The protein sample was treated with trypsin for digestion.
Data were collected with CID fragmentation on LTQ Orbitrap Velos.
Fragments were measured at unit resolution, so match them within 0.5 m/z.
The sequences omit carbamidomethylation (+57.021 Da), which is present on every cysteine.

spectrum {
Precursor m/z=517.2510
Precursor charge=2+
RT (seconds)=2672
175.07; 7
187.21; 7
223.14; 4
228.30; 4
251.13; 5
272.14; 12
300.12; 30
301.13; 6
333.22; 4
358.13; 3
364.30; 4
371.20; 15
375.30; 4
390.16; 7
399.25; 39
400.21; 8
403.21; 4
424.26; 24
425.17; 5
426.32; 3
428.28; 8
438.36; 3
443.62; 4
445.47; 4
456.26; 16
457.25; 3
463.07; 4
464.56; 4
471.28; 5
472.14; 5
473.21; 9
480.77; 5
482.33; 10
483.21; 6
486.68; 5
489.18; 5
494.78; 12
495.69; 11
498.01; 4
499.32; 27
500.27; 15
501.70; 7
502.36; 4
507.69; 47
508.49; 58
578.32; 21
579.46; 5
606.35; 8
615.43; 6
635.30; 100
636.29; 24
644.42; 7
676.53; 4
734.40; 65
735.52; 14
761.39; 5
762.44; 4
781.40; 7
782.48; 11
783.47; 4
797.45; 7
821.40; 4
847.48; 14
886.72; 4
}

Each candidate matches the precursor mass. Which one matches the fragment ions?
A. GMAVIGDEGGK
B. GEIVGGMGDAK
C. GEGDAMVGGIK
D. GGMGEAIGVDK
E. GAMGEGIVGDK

GEIVGGMGDAK, choice B. A count of matched b and y ions gives 4 for A, 13 for B, 5 for C, 1 for D and 1 for E.

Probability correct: 99%
Identified fragments: 333.22 (y3) | 390.16 (y4) | 578.32 (y6) | 635.30 (y7) | 734.40 (y8) | 847.48 (y9) | 424.26 (y9++) | 187.21 (b2) | 300.12 (b3) | 399.25 (b4) | 456.26 (b5) | 644.42 (b7) | 272.14 (a3) | 371.20 (a4) | 428.28 (a5) | 508.49 (precursor-H2O++) | 400.21 (b4 iso1) | 457.25 (b5 iso1) | 579.46 (y6 iso1) | 636.29 (y7 iso1) | 735.52 (y8 iso1)